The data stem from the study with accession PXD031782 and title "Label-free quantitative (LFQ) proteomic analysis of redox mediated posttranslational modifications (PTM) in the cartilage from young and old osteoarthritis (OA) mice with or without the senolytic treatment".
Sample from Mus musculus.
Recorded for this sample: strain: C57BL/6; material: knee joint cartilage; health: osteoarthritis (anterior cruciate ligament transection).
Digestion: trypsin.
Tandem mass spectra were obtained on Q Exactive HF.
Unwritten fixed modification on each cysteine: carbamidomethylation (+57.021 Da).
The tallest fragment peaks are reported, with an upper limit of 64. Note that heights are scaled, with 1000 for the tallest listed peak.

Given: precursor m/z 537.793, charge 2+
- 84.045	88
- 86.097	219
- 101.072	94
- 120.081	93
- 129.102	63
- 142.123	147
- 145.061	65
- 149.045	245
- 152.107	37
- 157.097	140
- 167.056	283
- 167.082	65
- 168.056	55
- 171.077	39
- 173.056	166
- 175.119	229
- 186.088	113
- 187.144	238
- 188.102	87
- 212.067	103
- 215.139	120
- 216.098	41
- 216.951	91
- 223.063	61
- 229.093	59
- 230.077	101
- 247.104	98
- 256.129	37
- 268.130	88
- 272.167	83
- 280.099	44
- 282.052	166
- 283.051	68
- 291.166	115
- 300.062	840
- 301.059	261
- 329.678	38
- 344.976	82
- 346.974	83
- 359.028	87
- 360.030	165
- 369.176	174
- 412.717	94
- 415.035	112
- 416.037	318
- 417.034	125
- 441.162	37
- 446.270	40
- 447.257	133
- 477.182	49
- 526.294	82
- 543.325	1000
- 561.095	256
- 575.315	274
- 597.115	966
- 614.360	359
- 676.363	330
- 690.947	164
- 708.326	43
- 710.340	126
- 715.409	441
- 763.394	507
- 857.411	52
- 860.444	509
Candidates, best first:
- LTPSTGAGVGSK (confidence 99%)
Modifications: none | Molecular formula: C45H79N13O17 | Calculated monoisotopic mass: 1073.5717 Da | Share of listed intensity explained: 23% | Bond coverage: 6 of 11 | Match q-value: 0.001 | Organism: Mus musculus | Neutral mass: 1073.571 Da | Cleavage: one end was not made by the enzyme | Residues whose order the peaks leave open: L1-T2, G6-A7, G8-V9, G10-K12
Explained peaks:
86.097  imm. L/I
129.102  y1-H2O
186.088  int(GAG)
187.144  a2
215.139  b2
291.166  y3
329.678  y8-H2O++
447.257  y5
575.315  y7
676.363  y8
763.394  y9
860.444  y10